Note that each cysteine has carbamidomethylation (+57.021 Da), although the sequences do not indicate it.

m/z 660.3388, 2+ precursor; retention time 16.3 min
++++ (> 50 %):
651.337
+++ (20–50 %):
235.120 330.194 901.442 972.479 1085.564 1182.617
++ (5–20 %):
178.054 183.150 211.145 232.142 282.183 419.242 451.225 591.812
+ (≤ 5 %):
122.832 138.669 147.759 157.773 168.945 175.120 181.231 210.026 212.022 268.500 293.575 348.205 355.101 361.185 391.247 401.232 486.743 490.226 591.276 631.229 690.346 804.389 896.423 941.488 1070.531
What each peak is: 175.120: y1, 232.142: y2, 361.185: y3, 490.226: y4, 591.276: y5, 690.346: y6, 804.389: y7, 901.442: y8, 451.225: y8++, 972.479: y9, 486.743: y9++, 1085.564: y10, 1182.617: y11, 591.812: y11++, 235.120: b2, 348.205: b3, 419.242: b4, 330.194: b3-H2O, 401.232: b4-H2O, 941.488: b9-H2O, 1070.531: b10-H2O, 391.247: a4, 651.337: p-H2O++, 183.150: internal PI-CO, 211.145: internal PI, 282.183: internal PIA
Proposed sequence: HPIAPNVTEEGR
Est. probability: 99%
Chemical formula: C56H90N18O19
Theoretical neutral mass: 1318.6630 Da
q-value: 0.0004
Protein: Exported protein (MotB_1, Q1Q250)
Location: 372-383
Protein's organism: Kuenenia stuttgartiensis
Precursor neutral mass: 1318.663 Da

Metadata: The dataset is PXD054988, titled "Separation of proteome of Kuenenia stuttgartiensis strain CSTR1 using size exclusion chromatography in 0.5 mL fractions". Sample source (organism): Candidatus Kuenenia stuttgartensis. Experimental condition: run type: fraction series; strain: CSTR1; material: cell extract; extract: size exclusion fraction F4 (0.5 mL); fraction: F4. The sample was digested using trypsin. Acquisition: HCD on Orbitrap Fusion.